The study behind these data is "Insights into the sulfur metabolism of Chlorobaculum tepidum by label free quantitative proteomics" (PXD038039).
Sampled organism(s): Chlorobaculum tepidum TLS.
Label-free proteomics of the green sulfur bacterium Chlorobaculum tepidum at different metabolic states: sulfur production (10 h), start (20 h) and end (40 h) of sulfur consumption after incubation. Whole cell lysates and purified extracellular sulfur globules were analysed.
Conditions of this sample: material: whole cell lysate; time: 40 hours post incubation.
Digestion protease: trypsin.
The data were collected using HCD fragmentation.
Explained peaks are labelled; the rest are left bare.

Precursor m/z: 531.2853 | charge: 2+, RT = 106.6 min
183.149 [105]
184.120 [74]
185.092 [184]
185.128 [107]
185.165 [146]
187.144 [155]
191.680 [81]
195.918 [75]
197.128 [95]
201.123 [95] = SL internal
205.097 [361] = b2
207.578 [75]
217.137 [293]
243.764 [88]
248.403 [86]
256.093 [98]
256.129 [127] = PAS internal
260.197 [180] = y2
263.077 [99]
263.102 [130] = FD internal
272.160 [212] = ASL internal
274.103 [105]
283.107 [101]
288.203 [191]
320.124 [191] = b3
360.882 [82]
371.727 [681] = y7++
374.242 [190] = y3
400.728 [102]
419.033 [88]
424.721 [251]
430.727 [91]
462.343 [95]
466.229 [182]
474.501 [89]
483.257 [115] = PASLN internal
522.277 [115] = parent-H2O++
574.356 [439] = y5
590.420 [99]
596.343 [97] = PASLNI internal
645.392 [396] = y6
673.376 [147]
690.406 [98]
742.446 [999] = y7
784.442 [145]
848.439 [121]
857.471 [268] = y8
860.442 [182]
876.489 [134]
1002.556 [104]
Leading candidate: GFDPASLNIK (confidence 0.99)
Mass error: +0.7 ppm
Cleavages seen: 6 of 9
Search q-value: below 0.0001
Protein match: Translocation and assembly module TamB C-terminal domain-containing protein (CT0208, Q8KFW2)
Order not fixed by the main ion series: G1-F2, S6-L7, I9-K10